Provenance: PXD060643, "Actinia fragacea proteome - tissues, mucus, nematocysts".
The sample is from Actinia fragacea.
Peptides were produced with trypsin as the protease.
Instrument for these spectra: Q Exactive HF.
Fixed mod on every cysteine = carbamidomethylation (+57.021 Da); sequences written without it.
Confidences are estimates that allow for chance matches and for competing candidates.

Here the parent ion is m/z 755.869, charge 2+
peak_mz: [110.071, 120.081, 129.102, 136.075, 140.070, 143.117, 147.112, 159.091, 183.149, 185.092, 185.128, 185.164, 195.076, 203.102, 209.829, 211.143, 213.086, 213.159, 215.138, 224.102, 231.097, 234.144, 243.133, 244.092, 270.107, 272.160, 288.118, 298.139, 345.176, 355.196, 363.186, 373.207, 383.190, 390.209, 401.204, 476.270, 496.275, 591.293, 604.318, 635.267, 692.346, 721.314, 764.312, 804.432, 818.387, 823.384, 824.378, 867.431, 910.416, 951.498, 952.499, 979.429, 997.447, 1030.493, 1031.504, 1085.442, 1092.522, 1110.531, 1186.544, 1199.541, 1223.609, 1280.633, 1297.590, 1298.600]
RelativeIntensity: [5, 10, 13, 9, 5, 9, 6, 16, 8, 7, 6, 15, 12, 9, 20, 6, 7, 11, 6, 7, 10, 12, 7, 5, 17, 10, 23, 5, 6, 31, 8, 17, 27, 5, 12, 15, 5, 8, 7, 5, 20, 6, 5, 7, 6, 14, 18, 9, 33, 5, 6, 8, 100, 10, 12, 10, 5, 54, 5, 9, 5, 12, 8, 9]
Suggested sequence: ETGLLSSMTDLESK
P(correct): 0.99
Modified residues: none; Molecular formula: C62H107N15O26S; Calculated mass: 1509.7232 Da; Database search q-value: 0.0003; Protein: Alpha-mannosidase (LOC116289045, A0A6P8HGV7); Residues: 606-619; Neutral mass: 1509.723 Da
Marked peaks: {"129.102": "y1-H2O", "147.112": "y1", "203.102": "a2", "213.086": "b2-H2O", "215.138": "internal-LE-CO", "231.097": "b2", "234.144": "y2", "243.133": "internal-LE", "270.107": "b3-H2O", "272.160": "internal-TGL", "288.118": "b3", "345.176": "y3-H2O", "363.186": "y3", "373.207": "a4", "383.190": "b4-H2O", "401.204": "b4", "476.270": "y4", "496.275": "b5-H2O", "591.293": "y5", "692.346": "y6", "823.384": "y7", "910.416": "y8", "979.429": "y9-H2O", "997.447": "y9", "1092.522": "y10-H2O", "1110.531": "y10", "1223.609": "y11", "1280.633": "y12"}